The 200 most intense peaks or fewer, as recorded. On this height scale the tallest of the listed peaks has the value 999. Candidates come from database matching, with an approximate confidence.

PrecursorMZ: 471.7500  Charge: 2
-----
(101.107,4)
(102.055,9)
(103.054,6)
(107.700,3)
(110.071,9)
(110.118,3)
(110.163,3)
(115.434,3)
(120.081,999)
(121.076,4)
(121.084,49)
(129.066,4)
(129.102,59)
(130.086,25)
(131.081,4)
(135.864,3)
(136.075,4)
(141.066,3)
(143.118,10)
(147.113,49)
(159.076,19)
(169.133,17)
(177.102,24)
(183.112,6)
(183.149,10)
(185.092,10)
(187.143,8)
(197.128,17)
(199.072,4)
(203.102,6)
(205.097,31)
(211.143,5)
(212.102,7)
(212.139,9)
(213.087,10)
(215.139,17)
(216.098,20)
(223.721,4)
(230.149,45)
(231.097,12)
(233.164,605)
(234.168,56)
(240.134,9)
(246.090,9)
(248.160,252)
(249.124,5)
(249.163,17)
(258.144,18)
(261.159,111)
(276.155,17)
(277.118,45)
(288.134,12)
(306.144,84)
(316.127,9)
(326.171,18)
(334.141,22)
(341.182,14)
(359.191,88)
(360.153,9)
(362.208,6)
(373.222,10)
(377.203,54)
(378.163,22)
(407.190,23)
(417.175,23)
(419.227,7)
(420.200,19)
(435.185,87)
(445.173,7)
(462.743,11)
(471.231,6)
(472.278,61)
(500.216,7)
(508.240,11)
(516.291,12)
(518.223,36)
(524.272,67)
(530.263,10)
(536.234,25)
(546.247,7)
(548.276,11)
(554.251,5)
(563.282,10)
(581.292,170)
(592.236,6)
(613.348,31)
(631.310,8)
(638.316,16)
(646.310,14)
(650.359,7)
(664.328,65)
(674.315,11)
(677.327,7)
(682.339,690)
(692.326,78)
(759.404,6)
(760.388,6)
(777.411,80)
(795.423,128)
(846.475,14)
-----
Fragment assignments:
- y1 +K, 147.11
- y2 +T, 248.16
- y3 +E, 377.20
- y4 +F, 524.27
- y5 +G, 581.29
- y6 +T, 682.34
- y7 +L, 795.42
- b2 +FL, 261.16
- b3 +T, 362.21
- b4 +G, 419.23
- y1-H2O, 129.10
- y1-NH3, 130.09
- y2-H2O, 230.15
- y3-H2O, 359.19
- y5-H2O, 563.28
- y6-H2O, 664.33
- y7-H2O, 777.41
- b6-H2O, 677.33
- a2, 233.16
- precursor-H2O(2+), 462.74
- internal TG-CO, 131.08
- internal TG-H2O, 141.07
- internal TG, 159.08
- internal GF-CO, 177.10
- internal LT-CO, 187.14
- internal LT-H2O, 197.13
- internal ET-CO, 203.10
- internal GF, 205.10
- internal ET-H2O, 213.09
- internal LT, 215.14
- internal ET, 231.10
- internal FE-CO, 249.12
- internal FE, 277.12
- internal TGF-H2O, 288.13
- internal TGF, 306.14
- internal GFE-H2O, 316.13
- internal GFE, 334.14
- internal FET-H2O, 360.15
- internal FET, 378.16
- internal TGFE, 435.19
- immonium K, 101.11
- immonium E, 102.06
- immonium F, 120.08
- immonium F+i, 121.08
- a2+i, 234.17
- y2+i, 249.16
Best hit: FLTGFETK
Estimated confidence: firm, 99%
Modified residues: none | Precursor mass error: -0.4 ppm | Bonds covered: 7 of 7 | Precursor neutral mass: 941.485 Da | Order not shown by the fragments: none

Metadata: Cell line proteomes, likely fractionated for deep coverage and in part stable isotope labelled; LC-MS/MS on Orbitrap Fusion Lumos; reprocessed with MaxQuant. Digestion protease: trypsin. For these measurements the instrument was Orbitrap Fusion Lumos.